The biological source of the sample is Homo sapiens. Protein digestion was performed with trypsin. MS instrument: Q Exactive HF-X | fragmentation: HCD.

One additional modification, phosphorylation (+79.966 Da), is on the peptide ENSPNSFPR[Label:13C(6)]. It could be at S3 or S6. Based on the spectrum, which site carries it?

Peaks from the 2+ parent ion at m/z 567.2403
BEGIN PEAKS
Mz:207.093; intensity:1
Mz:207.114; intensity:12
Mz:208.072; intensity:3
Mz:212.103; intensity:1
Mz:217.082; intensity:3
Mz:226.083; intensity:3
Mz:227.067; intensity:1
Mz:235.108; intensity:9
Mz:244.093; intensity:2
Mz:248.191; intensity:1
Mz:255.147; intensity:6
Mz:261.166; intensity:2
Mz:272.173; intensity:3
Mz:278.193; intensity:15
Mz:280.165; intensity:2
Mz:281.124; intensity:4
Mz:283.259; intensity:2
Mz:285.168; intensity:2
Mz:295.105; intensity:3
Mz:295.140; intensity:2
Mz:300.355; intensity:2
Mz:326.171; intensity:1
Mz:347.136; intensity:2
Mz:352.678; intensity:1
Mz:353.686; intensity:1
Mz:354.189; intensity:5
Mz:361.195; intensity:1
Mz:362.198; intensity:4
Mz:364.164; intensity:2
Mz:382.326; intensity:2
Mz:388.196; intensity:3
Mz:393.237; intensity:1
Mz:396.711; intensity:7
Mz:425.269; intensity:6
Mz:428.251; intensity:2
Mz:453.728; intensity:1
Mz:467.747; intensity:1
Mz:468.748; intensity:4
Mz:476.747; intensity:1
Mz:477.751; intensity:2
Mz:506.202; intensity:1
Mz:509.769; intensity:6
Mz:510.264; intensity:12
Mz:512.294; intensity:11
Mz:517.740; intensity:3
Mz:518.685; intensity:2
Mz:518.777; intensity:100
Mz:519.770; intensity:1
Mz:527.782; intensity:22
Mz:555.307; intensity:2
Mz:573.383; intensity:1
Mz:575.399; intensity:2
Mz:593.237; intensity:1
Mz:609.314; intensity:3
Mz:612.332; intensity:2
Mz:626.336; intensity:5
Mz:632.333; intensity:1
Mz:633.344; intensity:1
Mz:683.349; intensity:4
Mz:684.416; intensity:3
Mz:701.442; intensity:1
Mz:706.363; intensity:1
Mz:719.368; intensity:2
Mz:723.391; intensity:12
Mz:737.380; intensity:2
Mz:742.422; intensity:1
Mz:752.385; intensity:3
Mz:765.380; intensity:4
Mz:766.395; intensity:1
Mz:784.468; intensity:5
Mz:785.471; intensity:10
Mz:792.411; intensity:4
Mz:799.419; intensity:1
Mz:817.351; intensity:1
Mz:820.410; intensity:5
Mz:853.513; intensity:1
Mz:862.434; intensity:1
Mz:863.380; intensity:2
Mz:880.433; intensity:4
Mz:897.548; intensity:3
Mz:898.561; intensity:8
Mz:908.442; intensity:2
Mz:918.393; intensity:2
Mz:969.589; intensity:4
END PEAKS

The position is S3, as in ENS[Phospho]PNSFPR[Label:13C(6)]. y_4 at 512.294, y_5 at 626.336 and y_6 at 723.391: consistent with S3, not with S6.

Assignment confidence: confident, 99%
Labelled peaks: y_2 at 278.19, y_6 at 723.39, y_4 at 512.29, y_7-98^2+ at 396.71, y_5 at 626.34, y_6^2+ at 362.20, y_7-98 at 792.41, b_2-18 at 226.08, y_5-17 at 609.31, y_2-17 at 261.17, b_2 at 244.09, y_8-98^2+ at 453.73, b_2-17 at 227.07, y_6-17^2+ at 353.69, y_6-17 at 706.36